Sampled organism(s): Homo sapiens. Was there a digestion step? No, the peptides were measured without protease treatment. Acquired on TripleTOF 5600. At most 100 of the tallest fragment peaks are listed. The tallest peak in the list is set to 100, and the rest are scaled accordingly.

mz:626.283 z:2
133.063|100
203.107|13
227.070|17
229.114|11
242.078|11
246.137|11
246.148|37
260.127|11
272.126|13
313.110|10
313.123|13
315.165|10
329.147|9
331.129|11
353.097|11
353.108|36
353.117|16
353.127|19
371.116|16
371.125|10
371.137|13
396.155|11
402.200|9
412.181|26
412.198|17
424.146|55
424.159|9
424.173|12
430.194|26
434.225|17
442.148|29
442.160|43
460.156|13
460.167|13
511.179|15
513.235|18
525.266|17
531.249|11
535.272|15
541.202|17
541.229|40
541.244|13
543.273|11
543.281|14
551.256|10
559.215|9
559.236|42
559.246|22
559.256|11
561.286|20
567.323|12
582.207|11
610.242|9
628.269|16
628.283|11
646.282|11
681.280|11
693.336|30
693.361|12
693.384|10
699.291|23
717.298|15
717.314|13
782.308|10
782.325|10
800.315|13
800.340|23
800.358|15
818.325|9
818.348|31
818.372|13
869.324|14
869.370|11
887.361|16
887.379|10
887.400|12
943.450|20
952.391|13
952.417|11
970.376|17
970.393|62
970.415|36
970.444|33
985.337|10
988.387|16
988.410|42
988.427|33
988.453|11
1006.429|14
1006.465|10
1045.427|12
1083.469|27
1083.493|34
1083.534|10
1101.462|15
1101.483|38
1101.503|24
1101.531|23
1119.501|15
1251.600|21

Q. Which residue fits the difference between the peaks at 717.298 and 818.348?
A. The two peaks differ by 101.050; this matches threonine (T), residue mass 101.048.

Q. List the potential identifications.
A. EDGSAVSATSTIN [confident, 99%]

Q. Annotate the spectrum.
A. 133.063: y1; 442.160: b5-H2O; 559.236: b6; 541.229: b6-H2O; 246.148: y2; 988.427: b11-H2O; 818.348: b9; 693.336: y7; 1101.503: b12-H2O; 699.291: b8-H2O; 800.340: b9-H2O; 227.070: b2-H2O; 434.225: y4; 371.116: b4-H2O; 628.269: b7-H2O; 1119.501: b12; 717.298: b8; 535.272: y5; 1006.429: b11; 460.167: b5; 331.129: int DGSA; 260.127: int SAT; 229.114: y2-NH3; 646.282: b7; 315.165: int GSAV; 887.379: b10-H2O

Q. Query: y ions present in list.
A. y1, y2, y4, y5 and y7.